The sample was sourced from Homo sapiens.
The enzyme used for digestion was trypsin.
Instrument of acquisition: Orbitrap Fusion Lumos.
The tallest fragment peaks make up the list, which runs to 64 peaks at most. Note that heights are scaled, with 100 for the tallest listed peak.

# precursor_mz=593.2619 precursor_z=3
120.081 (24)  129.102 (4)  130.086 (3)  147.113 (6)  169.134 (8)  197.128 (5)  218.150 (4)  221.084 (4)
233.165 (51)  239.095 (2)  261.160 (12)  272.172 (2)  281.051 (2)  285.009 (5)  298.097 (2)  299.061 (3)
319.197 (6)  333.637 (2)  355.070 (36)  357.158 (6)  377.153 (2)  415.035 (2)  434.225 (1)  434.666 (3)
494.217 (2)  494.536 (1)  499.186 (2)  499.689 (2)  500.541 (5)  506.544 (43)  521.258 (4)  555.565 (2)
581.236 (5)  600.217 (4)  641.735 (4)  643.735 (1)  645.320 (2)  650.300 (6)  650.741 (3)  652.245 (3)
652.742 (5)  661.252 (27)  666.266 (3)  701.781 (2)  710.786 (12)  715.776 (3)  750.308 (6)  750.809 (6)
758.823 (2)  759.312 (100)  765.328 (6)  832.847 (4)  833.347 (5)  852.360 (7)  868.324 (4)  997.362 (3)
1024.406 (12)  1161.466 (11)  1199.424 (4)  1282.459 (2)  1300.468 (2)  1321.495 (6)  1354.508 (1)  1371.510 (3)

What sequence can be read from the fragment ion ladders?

Precursor m/z = 593.2619, charge = 3+, neutral mass = 1776.764 Da.

y ions read from the C-terminal end; the starting point is water plus a proton (19.018):
y1 147.113: +128.095 = K
y2 218.150: +71.037 = A
y3 319.197: +101.047 = T
y4 434.225: +115.028 = D
y5 521.258: +87.033 = S
y6 650.300: +129.042 = E
y7 765.328: +115.028 = D
y8 852.360: +87.032 = S
y9 1024.406: +172.046 = D(+57.02)
y10 1161.466: +137.060 = H
y11 1321.495: +160.029 = C(+57.02)
Subtracting the last y ion from MH+: 456.28 = an unassigned stretch

Sequence with mass gaps: [456.28 Da]C[Carbamidomethyl]HD[Carbamidomethyl]SDESDTAK.

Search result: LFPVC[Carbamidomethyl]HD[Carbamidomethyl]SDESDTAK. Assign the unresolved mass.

- LFPV: calculated 456.274, observed 456.28
The peptide's calculated mass is 1776.762 Da.

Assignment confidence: fairly confident, 85%
Peaks accounted for: [(120.081, "imm(F)"), (129.102, "y(1)-H2O"), (130.086, "y(1)-NH3"), (147.113, "y(1)"), (169.134, "internal PV-CO"), (197.128, "internal PV"), (218.150, "y(2)"), (233.165, "a(2)"), (261.160, "b(2)"), (298.097, "internal C[Carbamidomethyl]H"), (319.197, "y(3)"), (357.158, "internal PVC[Carbamidomethyl]"), (434.225, "y(4)"), (494.217, "internal PVC[Carbamidomethyl]H"), (506.544, "y(13)+++"), (521.258, "y(5)"), (555.565, "y(14)+++"), (581.236, "y(10)++"), (650.300, "y(6)"), (652.245, "y(11)-H2O++"), (652.742, "y(11)-NH3++"), (661.252, "y(11)++"), (666.266, "internal PVC[Carbamidomethyl]HD[Carbamidomethyl]"), (701.781, "y(12)-H2O++"), (710.786, "y(12)++"), (750.308, "y(13)-H2O++"), (750.809, "y(13)-H2O++ M+1"), (759.312, "y(13)++"), (765.328, "y(7)"), (832.847, "y(14)++"), (833.347, "y(14)++ M+1"), (852.360, "y(8)"), (1024.406, "y(9)"), (1161.466, "y(10)"), (1321.495, "y(11)")]